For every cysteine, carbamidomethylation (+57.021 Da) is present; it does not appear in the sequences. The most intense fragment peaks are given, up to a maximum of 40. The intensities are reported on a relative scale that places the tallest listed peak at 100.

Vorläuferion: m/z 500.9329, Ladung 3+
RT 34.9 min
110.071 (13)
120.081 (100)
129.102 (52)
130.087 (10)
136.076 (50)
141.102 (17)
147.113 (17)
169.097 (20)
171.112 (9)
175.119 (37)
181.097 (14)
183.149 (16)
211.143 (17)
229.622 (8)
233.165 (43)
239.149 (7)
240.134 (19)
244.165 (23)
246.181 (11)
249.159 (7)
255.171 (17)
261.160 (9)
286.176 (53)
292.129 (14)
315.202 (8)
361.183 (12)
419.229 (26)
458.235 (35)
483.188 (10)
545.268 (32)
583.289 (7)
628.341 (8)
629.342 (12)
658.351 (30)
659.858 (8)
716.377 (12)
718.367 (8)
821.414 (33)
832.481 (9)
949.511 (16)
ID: FLYQKYLSPADR - near certain
Mods: none
Elemental formula: C71H105N17O19
Monoisotopic mass: 1499.7773 Da
Precursor mass error: -0.3 ppm
Share of listed intensity explained: 56%
Bonds covered: 8 of 11
Precursor neutral mass: 1499.777 Da
Assignments: 175.119 y1; 361.183 y3; 181.097 y3++; 458.235 y4; 229.622 y4++; 545.268 y5; 658.351 y6; 821.414 y7; 949.511 y8; 261.160 b2; 233.165 a2; 141.102 int. PA-CO; 169.097 int. PA; 292.129 int. YQ; 583.289 int. YQKY; 120.081 imm. F; 136.076 imm. Y

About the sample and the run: Experimental condition: run type: standard. Fragmentation used: HCD. The sample consists of synthetic peptides.